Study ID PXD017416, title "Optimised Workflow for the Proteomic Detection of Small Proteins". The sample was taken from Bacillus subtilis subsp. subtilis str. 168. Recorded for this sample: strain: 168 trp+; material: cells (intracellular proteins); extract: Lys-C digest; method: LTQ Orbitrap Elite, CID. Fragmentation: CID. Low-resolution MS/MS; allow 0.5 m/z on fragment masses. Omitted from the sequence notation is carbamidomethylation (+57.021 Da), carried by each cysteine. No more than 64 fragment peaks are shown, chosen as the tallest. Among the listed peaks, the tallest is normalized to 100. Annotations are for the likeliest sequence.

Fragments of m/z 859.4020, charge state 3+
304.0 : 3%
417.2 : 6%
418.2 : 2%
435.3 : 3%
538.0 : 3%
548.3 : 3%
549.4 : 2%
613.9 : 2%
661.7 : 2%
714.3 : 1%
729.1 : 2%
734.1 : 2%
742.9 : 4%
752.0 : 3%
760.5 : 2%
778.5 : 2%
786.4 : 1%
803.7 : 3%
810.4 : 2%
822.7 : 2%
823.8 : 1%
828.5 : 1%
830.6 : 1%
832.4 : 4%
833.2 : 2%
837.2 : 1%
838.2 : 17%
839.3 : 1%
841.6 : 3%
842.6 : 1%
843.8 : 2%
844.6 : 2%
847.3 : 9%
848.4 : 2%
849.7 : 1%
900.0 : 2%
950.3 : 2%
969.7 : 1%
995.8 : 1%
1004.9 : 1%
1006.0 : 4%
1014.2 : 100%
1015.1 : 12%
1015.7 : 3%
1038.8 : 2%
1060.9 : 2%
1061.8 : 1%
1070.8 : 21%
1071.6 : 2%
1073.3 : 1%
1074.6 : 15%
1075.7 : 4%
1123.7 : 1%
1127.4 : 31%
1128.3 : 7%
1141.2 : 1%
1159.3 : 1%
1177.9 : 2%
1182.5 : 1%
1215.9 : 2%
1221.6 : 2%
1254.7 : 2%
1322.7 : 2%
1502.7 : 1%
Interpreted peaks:
  548.3 b5-18
  742.9 b13-18^2
  752.0 b13^2
  778.5 b7
  900.0 y16^2
  1006.0 y18^2
  1074.6 y10
  1075.7 y10+i
Sequence: EHSPDLVTM[Oxidation]DITM[Oxidation]PEMDGITALK
Assignment confidence: very likely, 90%
PTMs: oxidation on M9 and oxidation on M13; Molecular formula: C108H178N26O40S3; Cleavages seen: 3 of 22; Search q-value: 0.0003; Protein's organism: Bacillus subtilis; Measured neutral mass: 2575.184 Da